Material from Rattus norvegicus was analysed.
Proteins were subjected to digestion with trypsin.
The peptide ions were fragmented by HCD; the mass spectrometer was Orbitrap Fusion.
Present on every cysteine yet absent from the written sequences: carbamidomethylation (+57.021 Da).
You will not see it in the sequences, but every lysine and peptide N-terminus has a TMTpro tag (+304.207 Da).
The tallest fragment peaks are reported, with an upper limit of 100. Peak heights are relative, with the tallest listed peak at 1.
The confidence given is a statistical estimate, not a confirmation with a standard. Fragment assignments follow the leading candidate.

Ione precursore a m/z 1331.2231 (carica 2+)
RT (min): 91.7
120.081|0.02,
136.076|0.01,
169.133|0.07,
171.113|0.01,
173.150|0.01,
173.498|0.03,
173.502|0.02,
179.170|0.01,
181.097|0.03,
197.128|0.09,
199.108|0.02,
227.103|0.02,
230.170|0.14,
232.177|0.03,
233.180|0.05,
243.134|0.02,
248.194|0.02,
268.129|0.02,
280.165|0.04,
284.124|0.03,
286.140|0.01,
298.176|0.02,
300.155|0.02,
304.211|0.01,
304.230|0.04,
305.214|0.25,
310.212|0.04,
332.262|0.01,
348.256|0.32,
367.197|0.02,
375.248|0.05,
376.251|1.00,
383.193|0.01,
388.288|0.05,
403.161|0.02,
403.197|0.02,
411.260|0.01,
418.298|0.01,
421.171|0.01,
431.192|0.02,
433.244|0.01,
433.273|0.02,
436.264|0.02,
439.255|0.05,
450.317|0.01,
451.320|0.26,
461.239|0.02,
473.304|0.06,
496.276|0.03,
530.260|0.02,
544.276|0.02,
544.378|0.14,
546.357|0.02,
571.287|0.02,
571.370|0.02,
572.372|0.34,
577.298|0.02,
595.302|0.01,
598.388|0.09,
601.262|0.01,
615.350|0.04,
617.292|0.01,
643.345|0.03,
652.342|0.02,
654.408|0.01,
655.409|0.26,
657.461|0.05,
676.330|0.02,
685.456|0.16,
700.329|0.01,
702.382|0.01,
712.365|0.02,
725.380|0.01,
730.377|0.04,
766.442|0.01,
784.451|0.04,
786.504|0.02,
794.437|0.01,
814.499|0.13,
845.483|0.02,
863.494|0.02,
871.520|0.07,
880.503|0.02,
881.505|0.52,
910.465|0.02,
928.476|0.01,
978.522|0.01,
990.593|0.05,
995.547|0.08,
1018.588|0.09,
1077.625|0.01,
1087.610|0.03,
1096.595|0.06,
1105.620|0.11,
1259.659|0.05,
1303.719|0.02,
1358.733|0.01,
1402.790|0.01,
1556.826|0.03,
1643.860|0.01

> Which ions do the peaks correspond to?
immonium F 120.081, immonium Y 136.076, int PV-CO 169.133, int PT-CO 171.113, int PT-H2O 181.097, int PV 197.128, int PT 199.108, int PE 227.103, int IE 243.134, int SPT-H2O 268.129, int PTV-H2O 280.165, int PEG 284.124, int SPT 286.140, int PTV 298.176, int IEG 300.155, cleaved tag 305.214, int PVI 310.212, a1 348.256, b1 376.251, int EGFS 421.171, int PEGF 431.192, int PVIE 439.255, y1 451.320, int PTVY 461.239, b2 473.304, int PVIEG 496.276, a3 544.378, b3 572.372, y2 598.388, int PVIEGF 643.345, y3 655.409, a4 657.461, int PTVYTN 676.330, b4 685.456, y4-H2O 766.442, y4 784.451, a5 786.504, b5 814.499, y5-H2O 863.494, b6 871.520, y5 881.505, y6-NH3 978.522, a7 990.593, y6 995.547, b7 1018.588, a8 1077.625, b8-H2O 1087.610, y7 1096.595, b8 1105.620, y8 1259.659, b10 1303.719, y9 1358.733, b11 1402.790, y11 1556.826, y12 1643.860

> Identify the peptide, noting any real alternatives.
APVIEGFSPTVYTNPEGFK
Estimated confidence: 0.99

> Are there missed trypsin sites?
No missed cleavages.

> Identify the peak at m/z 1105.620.
The signal at m/z 1105.620 corresponds to b8, namely the first 8 residues (APVIEGFS), charge 1+.